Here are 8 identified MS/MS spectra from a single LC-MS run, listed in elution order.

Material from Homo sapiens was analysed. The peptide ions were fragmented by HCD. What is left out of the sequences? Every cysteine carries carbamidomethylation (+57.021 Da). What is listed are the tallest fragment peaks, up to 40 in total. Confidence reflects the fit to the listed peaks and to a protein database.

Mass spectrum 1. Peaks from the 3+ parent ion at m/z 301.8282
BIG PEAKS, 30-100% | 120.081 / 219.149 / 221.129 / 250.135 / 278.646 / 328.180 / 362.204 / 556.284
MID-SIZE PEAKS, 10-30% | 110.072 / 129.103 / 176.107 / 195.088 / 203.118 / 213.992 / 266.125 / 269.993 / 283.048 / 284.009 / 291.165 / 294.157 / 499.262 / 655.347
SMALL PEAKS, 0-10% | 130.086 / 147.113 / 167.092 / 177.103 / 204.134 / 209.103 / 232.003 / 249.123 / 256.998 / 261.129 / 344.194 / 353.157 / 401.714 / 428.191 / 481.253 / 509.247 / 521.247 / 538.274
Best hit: TFVGHASGK
Confidence: 0.99
Other possibilities: none found
Modifications: none | Calculated monoisotopic mass: 902.4610 Da | Mass error: +1.9 ppm | Protein: Fanconi anemia group M protein (FANCM, Q8IYD8)
Peak assignments: 147.113 y1, 204.134 y2, 291.165 y3, 362.204 y4, 499.262 y5, 250.135 y5^2, 556.284 y6, 278.646 y6^2, 655.347 y7, 328.180 y7^2, 401.714 y8^2, 249.123 b2, 129.103 y1-H2O, 130.086 y1-NH3, 344.194 y4-H2O, 481.253 y5-H2O, 538.274 y6-H2O, 221.129 a2, 167.092 internal GH-CO, 195.088 internal GH, 209.103 internal HA, 266.125 internal GHA, 294.157 internal VGH, 353.157 internal GHAS, 110.072 imm H, 120.081 imm F

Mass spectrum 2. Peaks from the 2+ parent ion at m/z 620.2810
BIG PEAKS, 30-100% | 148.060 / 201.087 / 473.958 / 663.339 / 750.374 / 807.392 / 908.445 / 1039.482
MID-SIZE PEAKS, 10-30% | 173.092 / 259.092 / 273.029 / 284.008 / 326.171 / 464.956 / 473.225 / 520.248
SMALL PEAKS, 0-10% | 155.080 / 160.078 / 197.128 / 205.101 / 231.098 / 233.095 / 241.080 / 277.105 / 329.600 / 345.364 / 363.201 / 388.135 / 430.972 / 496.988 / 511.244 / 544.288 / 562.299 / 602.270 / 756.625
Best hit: AEMTGSTQASTR
Confidence: 0.90
Other possibilities: none found
Modifications: none | Calculated monoisotopic mass: 1238.5561 Da | Mass error: -7.0 ppm | Protein: Fanconi anemia group M protein (FANCM, Q8IYD8)
Peak assignments: 363.201 y3, 562.299 y5, 663.339 y6, 750.374 y7, 807.392 y8, 908.445 y9, 1039.482 y10, 520.248 y10^2, 201.087 b2, 544.288 y5-H2O, 511.244 y10-H2O^2, 173.092 a2, 205.101 internal MT-CO, 233.095 internal MT

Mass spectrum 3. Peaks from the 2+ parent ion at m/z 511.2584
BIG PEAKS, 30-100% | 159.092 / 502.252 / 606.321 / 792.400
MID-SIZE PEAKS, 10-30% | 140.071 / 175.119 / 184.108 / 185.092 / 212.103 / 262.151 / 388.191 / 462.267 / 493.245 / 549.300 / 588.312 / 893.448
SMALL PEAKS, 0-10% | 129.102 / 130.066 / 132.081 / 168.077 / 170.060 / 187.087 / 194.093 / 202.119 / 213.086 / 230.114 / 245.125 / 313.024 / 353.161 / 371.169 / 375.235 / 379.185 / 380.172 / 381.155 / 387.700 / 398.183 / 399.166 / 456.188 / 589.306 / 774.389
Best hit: QTWGSSISR
Confidence: 0.99
Other possibilities: none found
Modifications: none | Calculated monoisotopic mass: 1020.4989 Da | Mass error: +3.3 ppm | Protein: Fanconi anemia group M protein (FANCM, Q8IYD8)
Peak assignments: 175.119 y1, 262.151 y2, 375.235 y3, 462.267 y4, 549.300 y5, 606.321 y6, 792.400 y7, 893.448 y8, 230.114 b2, 245.125 y2-NH3, 588.312 y6-H2O, 774.389 y7-H2O, 387.700 y7-H2O^2, 212.103 b2-H2O, 213.086 b2-NH3, 398.183 b3-H2O, 399.166 b3-NH3, 456.188 b4-NH3, 202.119 a2, 502.252 prec-H2O^2, 159.092 imm W

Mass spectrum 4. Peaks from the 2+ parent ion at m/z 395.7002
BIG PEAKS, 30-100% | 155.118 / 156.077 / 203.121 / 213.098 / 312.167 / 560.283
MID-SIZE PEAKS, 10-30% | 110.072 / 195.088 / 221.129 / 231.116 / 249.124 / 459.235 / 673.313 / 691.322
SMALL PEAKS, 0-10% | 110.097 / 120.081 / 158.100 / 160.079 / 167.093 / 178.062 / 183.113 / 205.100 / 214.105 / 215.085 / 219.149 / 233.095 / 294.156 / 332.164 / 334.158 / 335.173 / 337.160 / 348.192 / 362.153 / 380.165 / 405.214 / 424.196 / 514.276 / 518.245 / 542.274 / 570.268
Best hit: VMTFVGH
Confidence: 0.99
Other possibilities: none found
Modifications: none | Calculated monoisotopic mass: 789.3843 Da | Mass error: +1.9 ppm | Protein: Fanconi anemia group M protein (FANCM, Q8IYD8)
Peak assignments: 156.077 y1, 213.098 y2, 312.167 y3, 459.235 y4, 560.283 y5, 691.322 y6, 231.116 b2, 332.164 b3, 195.088 y2-H2O, 294.156 y3-H2O, 542.274 y5-H2O, 673.313 y6-H2O, 337.160 y6-H2O^2, 203.121 a2, 205.100 internal MT-CO, 215.085 internal MT-H2O, 221.129 internal TF-CO, 233.095 internal MT, 249.124 internal TF, 348.192 internal TFV, 362.153 internal MTF-H2O, 380.165 internal MTF, 405.214 internal TFVG, 110.072 imm H, 120.081 imm F

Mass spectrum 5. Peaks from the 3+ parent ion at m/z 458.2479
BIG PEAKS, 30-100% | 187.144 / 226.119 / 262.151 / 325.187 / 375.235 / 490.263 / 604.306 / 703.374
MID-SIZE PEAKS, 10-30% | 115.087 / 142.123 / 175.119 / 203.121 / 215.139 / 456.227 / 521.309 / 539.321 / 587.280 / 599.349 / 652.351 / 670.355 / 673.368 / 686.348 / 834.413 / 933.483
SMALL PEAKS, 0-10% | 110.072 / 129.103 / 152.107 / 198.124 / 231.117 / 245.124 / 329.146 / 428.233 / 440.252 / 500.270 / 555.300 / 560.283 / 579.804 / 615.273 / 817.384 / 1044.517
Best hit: LTPQVMVNDLSR
Confidence: 0.99
Other possibilities: none found
Modifications: none | Calculated monoisotopic mass: 1371.7180 Da | Mass error: +2.8 ppm | Protein: Fanconi anemia group M protein (FANCM, Q8IYD8)
Peak assignments: 175.119 y1, 262.151 y2, 375.235 y3, 490.263 y4, 604.306 y5, 703.374 y6, 834.413 y7, 933.483 y8, 579.804 y10^2, 215.139 b2, 440.252 b4, 539.321 b5, 670.355 b6, 245.124 y2-NH3, 587.280 y5-NH3, 686.348 y6-NH3, 817.384 y7-NH3, 1044.517 y9-NH3, 521.309 b5-H2O, 652.351 b6-H2O, 187.144 a2, 198.124 internal PQ-CO, 203.121 internal VM-CO, 226.119 internal PQ, 231.117 internal VM, 325.187 internal PQV, 329.146 internal VND, 456.227 internal PQVM, 555.300 internal PQVMV

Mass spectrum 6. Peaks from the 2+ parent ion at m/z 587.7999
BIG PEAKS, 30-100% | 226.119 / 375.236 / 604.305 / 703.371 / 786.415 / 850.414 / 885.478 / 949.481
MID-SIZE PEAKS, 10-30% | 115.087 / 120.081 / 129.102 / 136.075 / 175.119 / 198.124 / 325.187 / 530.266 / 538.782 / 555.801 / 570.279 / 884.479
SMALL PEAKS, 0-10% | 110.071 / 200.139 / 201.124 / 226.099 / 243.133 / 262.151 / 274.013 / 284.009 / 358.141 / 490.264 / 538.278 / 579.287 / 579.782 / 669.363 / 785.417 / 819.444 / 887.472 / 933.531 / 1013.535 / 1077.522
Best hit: PQVM[Oxidation]VNDLSR
Confidence: 0.99
Other possibilities: none found
Modifications: oxidation on M4 | Calculated monoisotopic mass: 1173.5812 Da | Mass error: +3.4 ppm | Protein: Fanconi anemia group M protein (FANCM, Q8IYD8)
Peak assignments: 175.119 y1, 262.151 y2, 375.236 y3, 490.264 y4, 604.305 y5, 703.371 y6, 850.414 y7, 949.481 y8, 1077.522 y9, 226.119 b2, 325.187 b3, 786.415 y7-CH4SO, 885.478 y8-CH4SO, 1013.535 y9-CH4SO, 530.266 y9-H2O^2, 198.124 a2, 555.801 prec-CH4SO^2, 579.287 prec-NH3^2, 201.124 internal LS

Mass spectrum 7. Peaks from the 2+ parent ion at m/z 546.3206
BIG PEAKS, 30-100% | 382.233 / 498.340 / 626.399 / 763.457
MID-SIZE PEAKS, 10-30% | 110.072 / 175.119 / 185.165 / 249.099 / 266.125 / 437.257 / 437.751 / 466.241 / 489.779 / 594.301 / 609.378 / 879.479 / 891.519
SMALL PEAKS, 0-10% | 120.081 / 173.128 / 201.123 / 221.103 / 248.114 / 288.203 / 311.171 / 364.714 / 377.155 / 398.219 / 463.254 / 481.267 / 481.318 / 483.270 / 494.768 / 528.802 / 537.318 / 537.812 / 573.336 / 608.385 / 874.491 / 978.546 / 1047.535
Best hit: LSQHQPIIR
Confidence: 0.99
Other possibilities: none found
Modifications: none | Calculated monoisotopic mass: 1090.6247 Da | Mass error: +1.8 ppm | Protein: Fanconi anemia group M protein (FANCM, Q8IYD8)
Peak assignments: 175.119 y1, 288.203 y2, 498.340 y4, 626.399 y5, 763.457 y6, 382.233 y6^2, 891.519 y7, 978.546 y8, 489.779 y8^2, 201.123 b2, 466.241 b4, 594.301 b5, 481.318 y4-NH3, 609.378 y5-NH3, 874.491 y7-NH3, 437.751 y7-NH3^2, 481.267 y8-NH3^2, 311.171 b3-H2O, 173.128 a2, 537.318 prec-H2O^2, 537.812 prec-NH3^2, 266.125 internal QH, 110.072 imm H

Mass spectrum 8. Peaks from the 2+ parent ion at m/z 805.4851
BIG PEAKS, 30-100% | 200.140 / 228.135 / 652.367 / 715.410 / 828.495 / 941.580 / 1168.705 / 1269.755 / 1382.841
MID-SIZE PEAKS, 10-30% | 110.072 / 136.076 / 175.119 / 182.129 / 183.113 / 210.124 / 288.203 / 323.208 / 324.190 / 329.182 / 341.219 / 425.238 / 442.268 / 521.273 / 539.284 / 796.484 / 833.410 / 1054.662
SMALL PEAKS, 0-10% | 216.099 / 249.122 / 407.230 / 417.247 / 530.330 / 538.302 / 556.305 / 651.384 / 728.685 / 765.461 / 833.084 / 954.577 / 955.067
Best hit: QVITNLLIGQIELR
Confidence: 0.99
Other possibilities: none found
Modifications: none | Calculated monoisotopic mass: 1608.9563 Da | Mass error: -0.4 ppm | Protein: Fanconi anemia group M protein (FANCM, Q8IYD8)
Peak assignments: 175.119 y1, 288.203 y2, 417.247 y3, 530.330 y4, 715.410 y6, 828.495 y7, 941.580 y8, 1054.662 y9, 1168.705 y10, 1269.755 y11, 1382.841 y12, 228.135 b2, 341.219 b3, 442.268 b4, 556.305 b5, 210.124 b2-H2O, 323.208 b3-H2O, 324.190 b3-NH3, 425.238 b4-NH3, 538.302 b5-H2O, 539.284 b5-NH3, 651.384 b6-H2O, 652.367 b6-NH3, 200.140 a2, 796.484 prec-H2O^2, 216.099 internal TN, 329.182 internal ITN